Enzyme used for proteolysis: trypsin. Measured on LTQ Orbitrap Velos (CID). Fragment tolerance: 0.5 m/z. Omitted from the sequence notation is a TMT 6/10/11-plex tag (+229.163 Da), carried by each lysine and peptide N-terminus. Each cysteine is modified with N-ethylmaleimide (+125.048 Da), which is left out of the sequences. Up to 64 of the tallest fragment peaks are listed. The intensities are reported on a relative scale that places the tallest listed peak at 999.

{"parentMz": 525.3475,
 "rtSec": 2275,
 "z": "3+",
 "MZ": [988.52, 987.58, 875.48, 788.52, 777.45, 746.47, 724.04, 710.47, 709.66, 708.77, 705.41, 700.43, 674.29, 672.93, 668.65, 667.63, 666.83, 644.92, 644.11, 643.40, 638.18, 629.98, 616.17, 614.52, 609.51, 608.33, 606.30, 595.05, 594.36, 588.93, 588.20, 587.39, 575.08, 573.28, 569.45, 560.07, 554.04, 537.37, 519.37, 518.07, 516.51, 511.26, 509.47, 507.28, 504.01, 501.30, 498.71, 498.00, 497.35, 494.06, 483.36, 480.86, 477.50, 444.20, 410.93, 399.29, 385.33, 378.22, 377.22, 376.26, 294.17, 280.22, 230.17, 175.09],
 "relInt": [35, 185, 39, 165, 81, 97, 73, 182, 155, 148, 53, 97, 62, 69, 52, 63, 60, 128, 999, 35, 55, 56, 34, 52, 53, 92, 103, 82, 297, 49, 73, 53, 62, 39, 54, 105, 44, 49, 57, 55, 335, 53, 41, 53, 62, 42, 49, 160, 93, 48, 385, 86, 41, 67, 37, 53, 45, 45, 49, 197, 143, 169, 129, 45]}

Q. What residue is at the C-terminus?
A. Arginine, written R.

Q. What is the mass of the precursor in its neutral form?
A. 1573.021 Da, the result of (m/z minus 1.00728) times 3.

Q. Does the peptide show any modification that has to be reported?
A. Negative.

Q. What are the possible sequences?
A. {"KPIYINVIR": 0.99}

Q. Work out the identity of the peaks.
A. 175.09 [y1], 501.30 [y4], 614.52 [y5], 777.45 [y6], 987.58 [y8], 587.39 [b1], 294.17 [b1^2], 480.86 [b4^2], 537.37 [b5^2], 594.36 [b6^2], 644.11 [b7^2], 700.43 [b8^2], 988.52 [y8 isotope]